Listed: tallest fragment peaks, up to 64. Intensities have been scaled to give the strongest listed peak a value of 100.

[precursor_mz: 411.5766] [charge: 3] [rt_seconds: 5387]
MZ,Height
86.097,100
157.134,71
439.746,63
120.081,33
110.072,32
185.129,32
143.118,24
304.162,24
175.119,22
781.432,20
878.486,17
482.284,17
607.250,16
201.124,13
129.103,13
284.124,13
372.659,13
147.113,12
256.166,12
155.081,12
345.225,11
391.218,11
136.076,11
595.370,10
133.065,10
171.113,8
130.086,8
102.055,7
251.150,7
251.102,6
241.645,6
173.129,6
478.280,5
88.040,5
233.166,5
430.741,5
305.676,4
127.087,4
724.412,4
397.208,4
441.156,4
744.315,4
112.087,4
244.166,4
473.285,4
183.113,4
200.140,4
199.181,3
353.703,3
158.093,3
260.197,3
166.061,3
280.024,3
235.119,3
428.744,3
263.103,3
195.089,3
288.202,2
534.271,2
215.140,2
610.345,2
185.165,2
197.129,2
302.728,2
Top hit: AIAVPGELHGLR
Probability correct: 0.99
Alternatives: none close
PTMs: none | Theoretical neutral mass: 1231.7037 Da | Precursor mass error: +3.5 ppm | Matched intensity: 69% | Organism: Caenorhabditis elegans | Neutral mass: 1231.708 Da
Peaks accounted for: 86.097 L/I immonium, 102.055 E immonium, 110.072 H immonium, 112.087 R-NH3 immonium, 127.087 int PG-CO, 143.118 int AV-CO, 155.081 int PG, 157.134 a2, 158.093 y1-NH3, 171.113 int AV, 175.119 y1, 185.129 b2, 195.089 int HG, 197.129 int VP, 241.645 y4++, 251.150 int LH, 256.166 b3, 284.124 int PGE, 288.202 y2, 345.225 y3, 353.703 y6-H2O++, 391.218 y7++, 397.208 int PGEL, 430.741 y8-H2O++, 439.746 y8++, 482.284 y4, 534.271 int PGELH, 595.370 y5, 724.412 y6, 781.432 y7, 878.486 y8

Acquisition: Organisms in this study: Caenorhabditis elegans and Homo sapiens. Digestion protease: trypsin. Acquisition: HCD on Q Exactive HF.